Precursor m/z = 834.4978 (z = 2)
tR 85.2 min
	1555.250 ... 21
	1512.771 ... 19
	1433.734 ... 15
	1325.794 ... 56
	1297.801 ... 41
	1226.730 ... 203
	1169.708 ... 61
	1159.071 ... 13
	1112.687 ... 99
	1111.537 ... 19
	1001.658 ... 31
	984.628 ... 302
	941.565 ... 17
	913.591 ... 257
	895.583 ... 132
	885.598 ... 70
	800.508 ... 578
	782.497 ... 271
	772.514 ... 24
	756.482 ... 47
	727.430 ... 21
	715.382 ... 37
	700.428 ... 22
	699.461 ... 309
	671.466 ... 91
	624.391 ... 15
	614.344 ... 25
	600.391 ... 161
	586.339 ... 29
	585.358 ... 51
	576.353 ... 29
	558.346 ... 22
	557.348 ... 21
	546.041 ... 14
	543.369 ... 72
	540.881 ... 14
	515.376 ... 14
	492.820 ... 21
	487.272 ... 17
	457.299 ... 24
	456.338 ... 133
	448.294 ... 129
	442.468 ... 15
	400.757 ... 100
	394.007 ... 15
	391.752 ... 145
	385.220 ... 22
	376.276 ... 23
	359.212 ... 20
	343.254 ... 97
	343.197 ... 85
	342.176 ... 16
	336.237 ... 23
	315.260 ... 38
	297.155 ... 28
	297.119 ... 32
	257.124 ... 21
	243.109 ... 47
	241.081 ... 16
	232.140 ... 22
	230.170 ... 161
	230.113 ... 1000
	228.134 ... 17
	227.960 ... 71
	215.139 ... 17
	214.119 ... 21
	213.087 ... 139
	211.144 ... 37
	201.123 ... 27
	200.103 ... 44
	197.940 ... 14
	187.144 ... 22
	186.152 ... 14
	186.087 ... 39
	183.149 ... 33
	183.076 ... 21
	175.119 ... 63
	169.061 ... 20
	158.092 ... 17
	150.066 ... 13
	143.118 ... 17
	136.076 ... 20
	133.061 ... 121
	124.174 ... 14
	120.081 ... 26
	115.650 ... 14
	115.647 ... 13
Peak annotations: 133.061 y(1)+ +N, 230.113 y(2)+ +P, 343.197 y(3)+ +L, 343.254 b(1)+ +(tmt)-L, 456.338 b(2)+ +L, 543.369 b(3)+ +S, 600.391 b(4)+ +G, 699.461 b(5)+ +V, 800.508 b(6)+ +T, 913.591 b(7)+ +I, 984.628 b(8)+ +A, 1112.687 b(9)+ +Q, 1169.708 b(10)+ +G, 1226.730 b(11)+ +G, 1325.794 b(12)+ +V, 213.087 y(2)-NH3+, 782.497 b(6)-H2O+, 895.583 b(7)-H2O+, 315.260 a(1)+, 515.376 a(3)+, 671.466 a(5)+, 772.514 a(6)+, 885.598 a(7)+, 1297.801 a(12)+, 158.092 QG-CO internal, 183.149 LP-CO internal, 186.087 QG internal, 187.144 TI-CO internal, 200.103 AQ internal, 201.123 LS internal, 211.144 LP internal, 214.119 GGV internal, 215.139 TI internal, 243.109 QGG internal, 257.124 AQG internal, 342.176 QGGV internal, 230.170 tag ion
Proposed peptides:
- (tmt)-LLSGVTIAQGGVLPN [99%]
Explained intensity: 77%
Bond coverage: 14 of 14
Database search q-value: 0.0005
Neutral mass: 1666.981 Da
Specificity: one end was not made by the enzyme
Order taken from the database: none

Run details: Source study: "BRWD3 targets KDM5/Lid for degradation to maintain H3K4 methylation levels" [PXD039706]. The biological material was derived from Drosophila melanogaster. Conditions of this sample: material: embryos; time: 18-24 h after egg laying; extract: anti-HA immunoprecipitation; mixed conditions: BRWD3-HA IP and Oregon-R control IP, 3 replicates each. Proteins were proteolysed with trypsin. Acquisition: HCD on Orbitrap Fusion.